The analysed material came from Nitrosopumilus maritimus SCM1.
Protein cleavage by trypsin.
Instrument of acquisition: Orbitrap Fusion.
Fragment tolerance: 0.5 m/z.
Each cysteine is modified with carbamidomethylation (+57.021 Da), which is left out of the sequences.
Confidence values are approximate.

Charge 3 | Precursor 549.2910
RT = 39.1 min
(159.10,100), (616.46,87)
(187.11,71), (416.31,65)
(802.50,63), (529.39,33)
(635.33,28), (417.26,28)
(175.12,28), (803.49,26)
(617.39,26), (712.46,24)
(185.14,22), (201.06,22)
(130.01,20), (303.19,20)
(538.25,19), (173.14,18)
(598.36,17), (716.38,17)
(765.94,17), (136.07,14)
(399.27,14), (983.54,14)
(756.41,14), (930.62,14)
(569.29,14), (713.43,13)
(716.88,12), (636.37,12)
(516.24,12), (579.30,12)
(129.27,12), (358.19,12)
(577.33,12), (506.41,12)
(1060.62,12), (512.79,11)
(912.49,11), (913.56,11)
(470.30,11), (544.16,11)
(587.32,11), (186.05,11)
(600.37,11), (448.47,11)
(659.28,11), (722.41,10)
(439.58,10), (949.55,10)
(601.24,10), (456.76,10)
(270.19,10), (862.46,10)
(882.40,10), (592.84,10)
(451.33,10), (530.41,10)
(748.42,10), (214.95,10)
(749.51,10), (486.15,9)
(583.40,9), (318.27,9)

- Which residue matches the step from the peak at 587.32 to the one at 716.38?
  The residue matching the gap of 129.06 is glutamate (E), residue mass 129.04.

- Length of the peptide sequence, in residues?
  14 amino acid residues.

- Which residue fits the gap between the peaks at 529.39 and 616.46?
  For a gap of 87.07, the match is serine (S), with residue mass 87.03.

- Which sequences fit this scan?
  SVIDTAEQWSILQR 99%

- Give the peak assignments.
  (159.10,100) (imm. W), (616.46,87) (y(5))
(187.11,71) (b(2)), (416.31,65) (y(3))
(802.50,63) (y(6)), (529.39,33) (y(4))
(635.33,28) (unknown), (417.26,28) (unknown)
(175.12,28) (y(1)), (803.49,26) (y(6) M+1)
(617.39,26) (y(5) M+1), (712.46,24) (unknown)
(185.14,22) (unknown), (201.06,22) (unknown)
(130.01,20) (unknown), (303.19,20) (y(2))
(538.25,19) (unknown), (173.14,18) (unknown)
(598.36,17) (y(5)-H2O), (716.38,17) (b(7))
(765.94,17) (unknown), (136.07,14) (unknown)
(399.27,14) (y(3)-NH3), (983.54,14) (unknown)
(756.41,14) (unknown), (930.62,14) (y(7))
(569.29,14) (b(6)-H2O), (713.43,13) (unknown)
(716.88,12) (unknown), (636.37,12) (unknown)
(516.24,12) (b(5) or b(9) 2+), (579.30,12) (unknown)
(129.27,12) (unknown), (358.19,12) (unknown)
(577.33,12) (unknown), (506.41,12) (unknown)
(1060.62,12) (unknown), (512.79,11) (unknown)
(912.49,11) (unknown), (913.56,11) (unknown)
(470.30,11) (unknown), (544.16,11) (unknown)
(587.32,11) (b(6)), (186.05,11) (unknown)
(600.37,11) (unknown), (448.47,11) (unknown)
(659.28,11) (unknown), (722.41,10) (unknown)
(439.58,10) (unknown), (949.55,10) (unknown)
(601.24,10) (unknown), (456.76,10) (unknown)
(270.19,10) (unknown), (862.46,10) (unknown)
(882.40,10) (unknown), (592.84,10) (unknown)
(451.33,10) (unknown), (530.41,10) (unknown)
(748.42,10) (unknown), (214.95,10) (unknown)
(749.51,10) (unknown), (486.15,9) (unknown)
(583.40,9) (unknown), (318.27,9) (unknown)

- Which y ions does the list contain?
  y1, y2, y3, y4, y5, y6 and y7.

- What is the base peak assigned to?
  m/z 159.10 corresponds to imm. W, i.e. the immonium ion of tryptophan.

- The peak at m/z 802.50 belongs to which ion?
  The peak at m/z 802.50 is y(6): the last 6 residues (WSILQR), charge 1+.

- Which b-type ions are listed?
  b2, b6 and b7.